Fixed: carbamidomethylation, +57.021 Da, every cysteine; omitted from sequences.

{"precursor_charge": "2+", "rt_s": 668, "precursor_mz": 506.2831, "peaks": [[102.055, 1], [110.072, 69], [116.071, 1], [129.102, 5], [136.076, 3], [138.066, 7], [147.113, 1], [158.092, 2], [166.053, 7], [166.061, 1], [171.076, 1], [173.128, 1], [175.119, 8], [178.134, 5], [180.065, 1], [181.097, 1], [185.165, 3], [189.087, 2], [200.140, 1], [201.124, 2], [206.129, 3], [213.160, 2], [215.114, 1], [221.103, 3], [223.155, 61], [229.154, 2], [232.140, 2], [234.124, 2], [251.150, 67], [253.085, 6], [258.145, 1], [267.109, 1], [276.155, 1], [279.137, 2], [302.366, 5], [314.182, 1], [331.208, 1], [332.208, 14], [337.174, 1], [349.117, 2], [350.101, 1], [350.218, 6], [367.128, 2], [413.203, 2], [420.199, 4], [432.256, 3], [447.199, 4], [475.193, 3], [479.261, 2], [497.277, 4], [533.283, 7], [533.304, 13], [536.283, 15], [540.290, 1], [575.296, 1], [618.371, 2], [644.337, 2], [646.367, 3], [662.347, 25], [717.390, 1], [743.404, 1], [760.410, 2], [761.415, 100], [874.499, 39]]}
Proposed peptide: HLVETTVGR (99%)
Precursor error: +0.7 ppm | Matched intensity: 79% | Bonds covered: 8 of 8 | Protein: DNA-directed RNA polymerase subunit beta' (rpoC, Q5ZYP9) | Position in protein: 562-570 | Taxon: Legionella pneumophila | Measured neutral mass: 1010.552 Da | Residues the ladder does not order: none
Fragment ions:
ion	m/z
immonium E	102.055
immonium H	110.072
y1-NH3	158.092
TV-CO internal	173.128
y1	175.119
LV-CO internal	185.165
TV internal	201.124
LV internal	213.160
y2-NH3	215.114
a2	223.155
y2	232.140
b2	251.150
TVG internal	258.145
y3-NH3	314.182
y3	331.208
b3-H2O	332.208
b3	350.218
y4	432.256
b4	479.261
precursor-H2O 2+	497.277
y5	533.304
y6-H2O	644.337
y6	662.347
y7-H2O	743.404
y7	761.415
y8	874.499

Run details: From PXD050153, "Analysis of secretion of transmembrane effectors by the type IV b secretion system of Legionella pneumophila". The sample material stems from Legionella pneumophila. Proteins were proteolysed with trypsin. MS2 spectra: HCD, acquired on Q Exactive.